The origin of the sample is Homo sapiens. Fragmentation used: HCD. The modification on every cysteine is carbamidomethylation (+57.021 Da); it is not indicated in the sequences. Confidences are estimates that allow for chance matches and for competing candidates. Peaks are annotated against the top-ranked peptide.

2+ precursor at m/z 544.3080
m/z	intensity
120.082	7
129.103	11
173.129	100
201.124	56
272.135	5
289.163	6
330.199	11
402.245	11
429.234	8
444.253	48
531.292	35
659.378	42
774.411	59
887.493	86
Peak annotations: a2 (173.129) | b2 (201.124) | y2-NH3 (272.135) | y2 (289.163) | y5²⁺ (330.199) | y3 (402.245) | b4 (429.234) | y7²⁺ (444.253) | y4 (531.292) | y5 (659.378) | y6 (774.411) | y7 (887.493)
Suggested sequence: SILDKEINR - 99%
Precursor mass error: -1.7 ppm
Share of listed intensity explained: 96%
From protein: Structural maintenance of chromosomes protein 6 (SMC6, Q96SB8)
Location: 865-873
Taxon: Homo sapiens